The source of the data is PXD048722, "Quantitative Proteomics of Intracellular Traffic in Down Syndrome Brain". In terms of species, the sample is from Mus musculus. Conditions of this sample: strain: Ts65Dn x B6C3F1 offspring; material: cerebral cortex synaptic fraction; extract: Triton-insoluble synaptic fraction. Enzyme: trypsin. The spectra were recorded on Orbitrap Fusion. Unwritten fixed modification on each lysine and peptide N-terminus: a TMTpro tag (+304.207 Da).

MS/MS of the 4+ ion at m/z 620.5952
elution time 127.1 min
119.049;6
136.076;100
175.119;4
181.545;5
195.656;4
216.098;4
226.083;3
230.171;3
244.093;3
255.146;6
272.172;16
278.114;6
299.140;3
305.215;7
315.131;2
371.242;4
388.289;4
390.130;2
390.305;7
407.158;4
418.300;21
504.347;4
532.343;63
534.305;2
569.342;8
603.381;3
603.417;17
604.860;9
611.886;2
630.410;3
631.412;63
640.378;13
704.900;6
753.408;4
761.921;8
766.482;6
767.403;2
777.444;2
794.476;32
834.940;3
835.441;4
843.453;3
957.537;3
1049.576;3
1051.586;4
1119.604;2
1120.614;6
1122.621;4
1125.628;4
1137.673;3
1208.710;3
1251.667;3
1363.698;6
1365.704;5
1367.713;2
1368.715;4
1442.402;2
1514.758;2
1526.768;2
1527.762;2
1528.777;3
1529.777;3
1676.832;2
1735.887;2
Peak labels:
immonium Y: 136.076
y1: 175.119
int NE-CO: 216.098
int NE-H2O: 226.083
int NE: 244.093
y2-NH3: 255.146
y2: 272.172
int YN: 278.114
intact tag: 305.215
int NEA: 315.131
y3: 371.242
a1: 390.305
int YNE: 407.158
b1: 418.300
a2: 504.347
b2: 532.343
y4: 534.305
y7++: 569.342
a3: 603.417
y8++: 604.860
b3: 631.412
y9++: 640.378
y10++: 704.900
y11-NH3++: 753.408
y11++: 761.921
a4: 766.482
b4-NH3: 777.444
b4: 794.476
y12-NH3++: 834.940
y12-NH3++ 13C: 835.441
y12++: 843.453
b5: 957.537
y7: 1137.673
y8: 1208.710
Assignment: INVYYNEAAGNKYVPR (confidence 99%)
Modifications: only the fixed ones; Molecular formula: C101[13C]14H177N25[15N]4O31; Calculated mass: 2478.3516 Da; Precursor error: +0.0 ppm; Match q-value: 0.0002; Source protein: Tubulin beta-2A chain (Tubb2a, Q7TMM9); Residues whose order the peaks leave open: G10-K12